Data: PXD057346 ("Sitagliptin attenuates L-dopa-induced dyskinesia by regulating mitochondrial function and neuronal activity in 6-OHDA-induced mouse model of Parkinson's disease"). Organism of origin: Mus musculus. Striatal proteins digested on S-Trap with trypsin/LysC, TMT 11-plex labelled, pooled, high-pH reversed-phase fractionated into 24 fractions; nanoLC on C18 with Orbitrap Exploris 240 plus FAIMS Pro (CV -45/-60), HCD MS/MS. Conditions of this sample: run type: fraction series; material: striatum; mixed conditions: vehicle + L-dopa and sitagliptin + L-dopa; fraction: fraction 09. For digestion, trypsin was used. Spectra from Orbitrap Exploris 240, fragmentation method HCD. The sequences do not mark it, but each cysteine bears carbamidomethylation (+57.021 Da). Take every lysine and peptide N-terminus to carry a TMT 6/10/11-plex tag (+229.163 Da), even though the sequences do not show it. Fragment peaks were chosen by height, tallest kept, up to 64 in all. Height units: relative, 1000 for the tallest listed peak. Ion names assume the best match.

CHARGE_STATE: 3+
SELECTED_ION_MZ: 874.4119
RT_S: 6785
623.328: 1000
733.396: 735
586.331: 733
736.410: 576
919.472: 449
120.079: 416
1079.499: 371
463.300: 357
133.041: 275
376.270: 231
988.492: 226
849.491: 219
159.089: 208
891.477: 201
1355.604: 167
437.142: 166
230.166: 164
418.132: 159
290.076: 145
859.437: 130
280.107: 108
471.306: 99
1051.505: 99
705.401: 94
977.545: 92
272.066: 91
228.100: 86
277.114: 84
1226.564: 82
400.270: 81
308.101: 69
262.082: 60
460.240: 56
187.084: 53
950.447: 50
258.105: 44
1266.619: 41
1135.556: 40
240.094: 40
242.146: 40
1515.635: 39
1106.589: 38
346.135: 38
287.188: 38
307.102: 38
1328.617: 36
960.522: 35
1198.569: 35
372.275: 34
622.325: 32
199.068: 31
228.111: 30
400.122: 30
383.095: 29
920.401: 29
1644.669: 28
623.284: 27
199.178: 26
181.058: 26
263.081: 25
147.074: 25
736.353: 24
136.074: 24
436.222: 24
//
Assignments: y1 +K 376.270, y2 +S 463.300, y3 +C 623.328, y4 +I 736.410, y5 +L 849.491, y6 +Q 977.545, y7 +E 1106.589, y8 +C 1266.619, b1 +G 287.188, b2 +L 400.270, b3 +A 471.306, b4 +D 586.331, b5 +F 733.396, b6 +W 919.472, b7 +C 1079.499, b8 +F 1226.564, b9 +E 1355.604, b10 +C 1515.635, b11 +E 1644.669, y6-NH3 960.522, a2 372.275, a5 705.401, a6 891.477, a7 1051.505, a8 1198.569, int EQ-H2O 240.094, int QL 242.146, int EQ 258.105, int EC-CO 262.082, int EC-H2O 272.066, int FE 277.114, int CF-CO 280.107, int EC 290.076, int CF 308.101, int CEQ-H2O 400.122, int CEQ 418.132, int CFE 437.142, Imm-F 120.079, Imm-C(cam) 133.041, Imm-W 159.089, intact tag 230.166
Assignment: GLADFWCFECEQLICSK [0.99]
Chemical formula: C111[13C]8H179N25[15N]2O33S3 | Calculated monoisotopic mass: 2620.2530 Da | Intensity explained: 88% | Bond coverage: 16 of 16 | From protein: Protein PML (Pml, Q60953) | Residues whose order the peaks leave open: none